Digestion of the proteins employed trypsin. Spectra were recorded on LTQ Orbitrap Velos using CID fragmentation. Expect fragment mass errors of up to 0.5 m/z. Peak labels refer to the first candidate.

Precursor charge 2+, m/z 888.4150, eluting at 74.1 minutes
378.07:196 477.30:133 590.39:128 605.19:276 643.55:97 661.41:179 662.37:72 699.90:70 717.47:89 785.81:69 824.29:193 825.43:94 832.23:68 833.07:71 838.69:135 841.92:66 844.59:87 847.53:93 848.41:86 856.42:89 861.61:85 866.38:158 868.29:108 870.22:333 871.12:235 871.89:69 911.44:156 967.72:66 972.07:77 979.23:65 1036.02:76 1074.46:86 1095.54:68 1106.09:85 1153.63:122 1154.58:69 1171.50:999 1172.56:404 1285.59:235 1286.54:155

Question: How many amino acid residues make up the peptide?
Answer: A total of 15 residues.

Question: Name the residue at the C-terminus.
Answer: Arginine (R)

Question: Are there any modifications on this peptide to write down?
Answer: Negative.

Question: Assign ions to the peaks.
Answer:
m/z 477.30: y4
m/z 590.39: y5 +L
m/z 661.41: y6 +A
m/z 824.29: y7 +Y
m/z 911.44: y8 +S
m/z 1074.46: y9 +Y
m/z 1171.50: y10 +P
m/z 1285.59: y11 +N
m/z 643.55: y11++
m/z 699.90: y12++ +I
m/z 378.07: b3 +DFD
m/z 605.19: b5 +IN
m/z 662.37: y6 M+1
m/z 825.43: y7 M+1
m/z 1172.56: y10 M+1
m/z 1286.54: y11 M+1

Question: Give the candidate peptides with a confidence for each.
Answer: {"DFDINPYSYALNTSR": "99%"}

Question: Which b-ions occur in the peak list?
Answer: b3 and b5.

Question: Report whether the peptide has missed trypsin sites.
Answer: The peptide contains none.

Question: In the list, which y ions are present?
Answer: y4, y5, y6, y7, y8, y9, y10, y11 and y12.

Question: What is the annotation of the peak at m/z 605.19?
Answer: Peak m/z 605.19 -> b5: the first 5 residues (DFDIN), charge 1+.